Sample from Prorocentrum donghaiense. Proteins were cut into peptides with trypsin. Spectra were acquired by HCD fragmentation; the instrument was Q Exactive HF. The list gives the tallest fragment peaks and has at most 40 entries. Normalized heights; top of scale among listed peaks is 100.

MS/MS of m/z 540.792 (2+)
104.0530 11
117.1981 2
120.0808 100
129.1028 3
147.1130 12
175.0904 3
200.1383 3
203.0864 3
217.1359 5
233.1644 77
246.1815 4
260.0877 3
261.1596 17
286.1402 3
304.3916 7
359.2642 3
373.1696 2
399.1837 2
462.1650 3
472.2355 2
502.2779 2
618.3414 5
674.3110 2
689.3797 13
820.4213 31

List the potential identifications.
FIMASGDLVK
Conf.: confident

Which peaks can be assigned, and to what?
{"M immonium": 104.05, "F immonium": 120.08, "y1-H2O": 129.10, "y1": 147.11, "int. MA-CO": 175.09, "int. MA": 203.09, "a2": 233.16, "y2": 246.18, "int. SGD": 260.09, "b2": 261.16, "int. GDL": 286.14, "y3": 359.26, "int. SGDL": 373.17, "y6": 618.34, "y7": 689.38, "y8": 820.42}

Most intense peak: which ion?
m/z 120.0808 is assigned as F immonium, that is, the immonium ion of phenylalanine.

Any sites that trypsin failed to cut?
There are none.

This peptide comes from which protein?
Transmembrane BAX inhibitor motif-containing protein 4 (PCOR1329_LOCUS65383, A0ABN9WA29, Prorocentrum cordatum), residues 290 to 299.

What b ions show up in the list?
b2.